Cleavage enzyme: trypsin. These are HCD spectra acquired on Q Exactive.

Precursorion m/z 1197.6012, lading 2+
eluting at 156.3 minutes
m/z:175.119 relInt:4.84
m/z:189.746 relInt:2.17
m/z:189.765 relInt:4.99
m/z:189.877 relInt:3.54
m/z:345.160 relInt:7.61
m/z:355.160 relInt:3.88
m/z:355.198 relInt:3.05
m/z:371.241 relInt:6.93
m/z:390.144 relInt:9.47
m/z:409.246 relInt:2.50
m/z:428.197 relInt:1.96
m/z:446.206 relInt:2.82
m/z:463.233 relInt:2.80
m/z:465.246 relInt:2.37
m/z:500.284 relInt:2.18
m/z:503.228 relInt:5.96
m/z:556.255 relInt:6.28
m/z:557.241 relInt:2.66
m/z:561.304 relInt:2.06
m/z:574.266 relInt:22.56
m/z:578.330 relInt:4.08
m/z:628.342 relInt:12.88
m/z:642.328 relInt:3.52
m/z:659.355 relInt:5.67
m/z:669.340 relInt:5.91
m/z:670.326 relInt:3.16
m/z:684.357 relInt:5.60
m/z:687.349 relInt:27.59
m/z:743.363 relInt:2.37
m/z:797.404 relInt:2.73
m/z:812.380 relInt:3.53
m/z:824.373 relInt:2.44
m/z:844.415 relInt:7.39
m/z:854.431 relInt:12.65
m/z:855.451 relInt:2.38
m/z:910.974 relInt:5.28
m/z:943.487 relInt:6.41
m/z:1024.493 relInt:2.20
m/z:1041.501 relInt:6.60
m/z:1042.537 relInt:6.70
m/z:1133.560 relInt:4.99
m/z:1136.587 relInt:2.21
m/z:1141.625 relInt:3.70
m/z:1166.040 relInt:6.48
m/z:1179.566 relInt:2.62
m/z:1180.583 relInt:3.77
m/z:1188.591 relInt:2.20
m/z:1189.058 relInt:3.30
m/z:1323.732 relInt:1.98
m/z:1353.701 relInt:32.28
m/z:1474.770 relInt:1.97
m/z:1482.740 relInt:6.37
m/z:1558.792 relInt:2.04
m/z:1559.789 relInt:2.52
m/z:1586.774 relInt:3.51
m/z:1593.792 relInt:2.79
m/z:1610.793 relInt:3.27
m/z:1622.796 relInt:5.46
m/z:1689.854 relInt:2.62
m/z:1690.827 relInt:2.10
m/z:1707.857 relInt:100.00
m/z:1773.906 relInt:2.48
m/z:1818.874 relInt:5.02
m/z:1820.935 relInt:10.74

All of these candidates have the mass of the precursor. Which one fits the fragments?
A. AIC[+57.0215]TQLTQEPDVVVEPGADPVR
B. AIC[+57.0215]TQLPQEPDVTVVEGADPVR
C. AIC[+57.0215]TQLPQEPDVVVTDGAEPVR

(C)
Number of matched b and y ions: 10 for A, 17 for B and 20 for C.

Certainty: 0.99
Ions assigned:
  175.119 y1
  345.160 b3
  355.160 internal PQE
  371.241 y3
  390.144 internal C[+57.0215]TQ
  428.197 b4-H2O
  446.206 b4
  500.284 y4
  503.228 internal IC[+57.0215]TQ
  556.255 b5-H2O
  557.241 b5-NH3
  574.266 b5
  628.342 y6
  659.355 a6
  669.340 b6-H2O
  670.326 b6-NH3
  687.349 b6
  743.363 y7
  844.415 y8
  854.431 y16(2+)
  910.974 y17(2+)
  943.487 y9
  1041.501 b9
  1141.625 y11
  1188.591 p-H2O(2+)
  1353.701 y13
  1482.740 y14
  1610.793 y15
  1689.854 y16-H2O
  1690.827 y16-NH3
  1707.857 y16
  1820.935 y17